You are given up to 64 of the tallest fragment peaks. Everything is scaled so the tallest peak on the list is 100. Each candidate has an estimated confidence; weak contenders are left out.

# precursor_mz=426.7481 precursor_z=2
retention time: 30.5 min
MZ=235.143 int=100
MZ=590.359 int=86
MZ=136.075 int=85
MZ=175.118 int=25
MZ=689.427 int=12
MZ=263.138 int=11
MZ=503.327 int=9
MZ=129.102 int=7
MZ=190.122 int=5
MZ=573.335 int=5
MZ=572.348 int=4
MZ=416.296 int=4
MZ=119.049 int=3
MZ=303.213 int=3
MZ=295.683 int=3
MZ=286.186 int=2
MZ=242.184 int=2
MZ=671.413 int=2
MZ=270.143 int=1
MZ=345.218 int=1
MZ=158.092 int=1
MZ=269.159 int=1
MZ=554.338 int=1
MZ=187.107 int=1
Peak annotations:
ion	m/z
y1 +R	175.12
y2 +K	303.21
y3 +L	416.30
y4 +S	503.33
y5 +S	590.36
y5(2+)	295.68
y6 +V	689.43
y6(2+)	345.22
b2 +YV	263.14
y1-NH3	158.09
y2-NH3	286.19
y5-H2O	572.35
y5-NH3	573.34
y6-H2O	671.41
a2	235.14
int. VS	187.11
int. LK	242.18
imm(Y)	136.08
Sequences that fit: {"YVSSLKR": "99%"}
Mods: none
Calculated mass: 851.4865 Da
Mass error: -5.7 ppm
Bond coverage: 6 of 6
Source protein: Chondroitin sulfate N-acetylgalactosaminyltransferase 1 (CSGALNACT1, Q8TDX6)
Taxon: Homo sapiens

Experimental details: Organism of origin: Homo sapiens. Fragmentation technique: HCD.